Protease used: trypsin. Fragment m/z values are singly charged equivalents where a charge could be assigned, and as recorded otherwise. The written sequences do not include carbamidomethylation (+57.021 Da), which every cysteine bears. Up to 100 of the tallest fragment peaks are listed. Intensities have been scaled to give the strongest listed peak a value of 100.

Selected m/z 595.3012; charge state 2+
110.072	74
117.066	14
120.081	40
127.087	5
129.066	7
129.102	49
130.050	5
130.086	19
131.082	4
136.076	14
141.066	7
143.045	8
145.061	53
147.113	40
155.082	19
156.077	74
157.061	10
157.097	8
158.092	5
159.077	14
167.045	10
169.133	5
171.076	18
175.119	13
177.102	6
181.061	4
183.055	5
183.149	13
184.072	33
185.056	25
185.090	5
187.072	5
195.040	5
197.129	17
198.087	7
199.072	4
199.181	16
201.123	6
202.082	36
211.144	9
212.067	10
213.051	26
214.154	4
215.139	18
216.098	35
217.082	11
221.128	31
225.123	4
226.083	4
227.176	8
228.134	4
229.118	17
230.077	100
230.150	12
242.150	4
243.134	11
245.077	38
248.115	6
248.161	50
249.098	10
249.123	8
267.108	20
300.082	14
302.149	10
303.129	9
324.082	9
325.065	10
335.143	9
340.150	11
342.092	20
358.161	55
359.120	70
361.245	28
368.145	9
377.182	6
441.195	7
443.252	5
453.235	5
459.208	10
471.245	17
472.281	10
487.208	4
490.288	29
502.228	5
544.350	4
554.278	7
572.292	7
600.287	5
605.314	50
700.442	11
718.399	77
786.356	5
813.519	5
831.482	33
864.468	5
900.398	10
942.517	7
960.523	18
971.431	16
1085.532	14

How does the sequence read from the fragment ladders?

The precursor is at m/z 595.3012, its charge is 2+, and its neutral mass is 1188.588 Da.

Starting from water plus a proton (19.018), the y series reads from the C-terminus:
y1 147.113: +128.095 = K
y2 248.161: +101.048 = T
y3 361.245: +113.084 = L/I
y4 490.288: +129.043 = E
y5 605.314: +115.026 = D
y6 718.399: +113.085 = L/I
y7 831.482: +113.083 = L/I
y8 960.523: +129.041 = E
Last y ion to whole peptide (MH+): 229.07 = a gap that could be D + N

In the b series, reading runs from the N-terminus and begins at a proton (1.007):
b2 230.077: +229.070 = a gap that could be D + N
b3 359.120: +129.043 = E

Partial sequence: {229.070}ELLDELTK. Mass does not tell L from I, so L stands for either.

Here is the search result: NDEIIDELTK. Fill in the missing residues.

229.070: ND, 229.070 by calculation
Peptide mass: 1188.587 Da (calculated).

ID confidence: 99%
Peak assignments: 147.113: y1, 248.161: y2, 361.245: y3, 490.288: y4, 605.314: y5, 718.399: y6, 831.482: y7, 960.523: y8, 230.077: b2, 359.120: b3, 129.102: y1-H2O, 130.086: y1-NH3, 230.150: y2-H2O, 472.281: y4-H2O, 942.517: y8-H2O, 212.067: b2-H2O, 213.051: b2-NH3, 342.092: b3-NH3, 202.082: a2, 340.150: internal DEI-H2O, 358.161: internal DEI, 459.208: internal DELT, 471.245: internal DEII